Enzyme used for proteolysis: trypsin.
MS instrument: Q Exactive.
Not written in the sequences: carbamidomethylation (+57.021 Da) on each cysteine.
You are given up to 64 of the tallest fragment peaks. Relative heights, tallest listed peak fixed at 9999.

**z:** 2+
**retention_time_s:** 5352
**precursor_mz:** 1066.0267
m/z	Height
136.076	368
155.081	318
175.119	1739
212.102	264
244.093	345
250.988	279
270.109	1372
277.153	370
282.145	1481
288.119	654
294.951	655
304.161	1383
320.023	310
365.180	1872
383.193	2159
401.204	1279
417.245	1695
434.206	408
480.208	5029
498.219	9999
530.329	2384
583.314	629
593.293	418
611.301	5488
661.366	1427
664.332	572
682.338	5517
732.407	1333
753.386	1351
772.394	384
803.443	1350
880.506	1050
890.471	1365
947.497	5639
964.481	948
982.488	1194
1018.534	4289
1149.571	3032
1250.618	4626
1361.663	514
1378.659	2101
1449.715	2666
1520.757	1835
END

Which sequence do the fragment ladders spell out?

A neutral mass of 2130.039 Da follows from the precursor at m/z 1066.0267 with charge 2+.

y series, reading in from the C-terminus, initial value water plus a proton (19.018):
y1 175.119: +156.101 = R
y2 304.161: +129.042 = E
y3 417.245: +113.084 = L/I
y4 530.329: +113.084 = L/I
y5 661.366: +131.037 = M
y6 732.407: +71.041 = A
y7 803.443: +71.036 = A
y8 890.471: +87.028 = S
y9 947.497: +57.026 = G
y10 1018.534: +71.037 = A
y11 1149.571: +131.037 = M
y12 1250.618: +101.047 = T
y14 1449.715: +199.097 = a mass that would fit A + Q
y15 1520.757: +71.042 = A
From the final y ion to the whole peptide (MH+): 610.29 = residues left unassigned

Stepping through the b ions from the N-terminus, beginning from a proton (1.007):
b? 282.145: +281.138 = residues left unassigned
b? 383.193: +101.048 = T
b? 498.219: +115.026 = D
b? 611.301: +113.082 = L/I
b? 682.338: +71.037 = A
b? 753.386: +71.048 = A
b? 982.488: +229.102 = a mass that would fit Q + T

Across the two ladders, b 753.386 to the complement of y 1250.618: 128.05 = Q

From these steps alone: {281.138}TDLAAQTMAGSAAMLLER. Any L could be I.

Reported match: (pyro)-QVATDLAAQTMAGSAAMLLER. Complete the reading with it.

281.138 = (pyro)-QVA (calculated 281.138)
Peptide mass: 2130.045 Da (calculated).

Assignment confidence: 0.99
Annotated peaks: b5+ at 498.219 | y9+ at 947.497 | b7+ at 682.338 | b6+ at 611.301 | b5-H2O+ at 480.208 | y12+ at 1250.618 | y10+ at 1018.534 | y11+ at 1149.571 | y14+ at 1449.715 | y4+ at 530.329 | b4+ at 383.193 | b4-H2O+ at 365.180 | y15+ at 1520.757 | y1+ at 175.119 | y3+ at 417.245 | b3+ at 282.145 | y5+ at 661.366 | y2+ at 304.161 | ATD-H2O internal at 270.109 | y8+ at 890.471 | b8+ at 753.386 | y7+ at 803.443 | y6+ at 732.407 | ATDL internal at 401.204 | b10+ at 982.488 | b10-H2O+ at 964.481 | ATD internal at 288.119 | a6+ at 583.314 | b7-H2O+ at 664.332 | y13-NH3+ at 1361.663 | b6-H2O+ at 593.293